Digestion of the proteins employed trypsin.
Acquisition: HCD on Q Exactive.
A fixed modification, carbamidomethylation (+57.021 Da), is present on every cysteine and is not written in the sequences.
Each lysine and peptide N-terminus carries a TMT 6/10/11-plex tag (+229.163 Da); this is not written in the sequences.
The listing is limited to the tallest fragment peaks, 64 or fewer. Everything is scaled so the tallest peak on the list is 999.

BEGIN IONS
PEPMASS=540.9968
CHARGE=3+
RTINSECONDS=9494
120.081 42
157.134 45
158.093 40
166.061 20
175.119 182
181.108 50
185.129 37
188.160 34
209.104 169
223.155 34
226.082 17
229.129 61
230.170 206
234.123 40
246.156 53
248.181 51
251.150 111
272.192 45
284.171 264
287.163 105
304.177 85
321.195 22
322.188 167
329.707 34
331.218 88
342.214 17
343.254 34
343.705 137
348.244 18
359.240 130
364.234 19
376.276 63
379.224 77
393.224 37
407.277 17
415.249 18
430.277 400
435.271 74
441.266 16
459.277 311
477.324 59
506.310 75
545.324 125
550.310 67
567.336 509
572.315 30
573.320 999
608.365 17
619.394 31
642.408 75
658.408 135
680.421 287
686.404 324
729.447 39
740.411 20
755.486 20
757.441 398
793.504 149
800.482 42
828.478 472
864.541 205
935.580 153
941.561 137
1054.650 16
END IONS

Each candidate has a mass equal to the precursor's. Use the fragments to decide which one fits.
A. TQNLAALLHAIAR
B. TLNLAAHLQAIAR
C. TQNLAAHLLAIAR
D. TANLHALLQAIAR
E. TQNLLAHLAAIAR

A (TQNLAALLHAIAR).

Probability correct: 99%
Peaks accounted for:
ion	m/z
b3	573.320
y5	567.336
b6	828.478
y4	430.277
b5	757.441
b4	686.404
b2	459.277
y6	680.421
y5++	284.171
tag ion	230.170
y8	864.541
y1	175.119
int HA	209.104
int LHA	322.188
y9	935.580
y7	793.504
b7	941.561
a4	658.408
y3	359.240
a3	545.324
int LH	251.150
b1	331.218
int ALLH	435.271
y5-NH3	550.310
y2-NH3	229.129
y2	246.156
int HA-CO	181.108
int LA-CO	157.134
a6	800.482
y1-NH3	158.093
a5	729.447
int LA	185.129
int HAIA	393.224
int LH-CO	223.155
b5-NH3	740.411
int LLH	364.234
y3-NH3	342.214
b8	1054.650
b2-H2O	441.266